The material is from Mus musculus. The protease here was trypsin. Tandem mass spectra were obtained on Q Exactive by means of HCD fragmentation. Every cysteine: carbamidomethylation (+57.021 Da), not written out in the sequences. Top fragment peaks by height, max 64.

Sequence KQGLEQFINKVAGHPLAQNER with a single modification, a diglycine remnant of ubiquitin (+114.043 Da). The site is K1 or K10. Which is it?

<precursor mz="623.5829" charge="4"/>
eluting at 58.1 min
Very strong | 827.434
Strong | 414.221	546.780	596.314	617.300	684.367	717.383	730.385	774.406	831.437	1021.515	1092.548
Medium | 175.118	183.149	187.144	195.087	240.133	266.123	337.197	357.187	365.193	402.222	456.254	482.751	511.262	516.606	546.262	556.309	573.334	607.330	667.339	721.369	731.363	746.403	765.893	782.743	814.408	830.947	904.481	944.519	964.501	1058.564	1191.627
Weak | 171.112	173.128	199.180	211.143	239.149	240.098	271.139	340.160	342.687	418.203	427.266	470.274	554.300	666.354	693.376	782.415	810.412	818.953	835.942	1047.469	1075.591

Position of the modification: K10. Written out: KQGLEQFINK(gg)VAGHPLAQNER. With the modification on K10 there is a fit to b6 at 684.367, y13²⁺ at 774.406 and b7 at 831.437; with it on K1 there is not.

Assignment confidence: high
Assigned peaks:
  827.434 y7
  774.406 y13²⁺
  831.437 b7
  414.221 y7²⁺
  617.300 y5
  596.314 y11²⁺
  684.367 b6
  546.780 y10²⁺
  1092.548 y10
  717.383 y12²⁺
  730.385 y6
  1021.515 y9
  830.947 y14²⁺
  556.309 b5
  944.519 b8
  1191.627 y11
  365.193 internal VAGH
  357.187 internal NK(gg)
  904.481 y15²⁺
  765.893 y13-NH3²⁺
  175.118 y1
  183.149 internal PL-CO
  266.123 internal AGH
  482.751 y8²⁺
  814.408 b7-NH3
  667.339 b6-NH3
  240.133 b2-NH3
  456.254 internal NK(gg)V
  511.262 y9²⁺
  546.262 y4
  516.606 y13³⁺
  195.087 internal GH
  1058.564 b9
  964.501 y8
  239.149 b2-H2O
  810.412 y7-NH3
  342.687 b6²⁺
  171.112 internal GL
  418.203 y3
  211.143 internal PL
  427.266 b4
  470.274 internal INK(gg)
  666.354 b6-H2O
  554.300 y14³⁺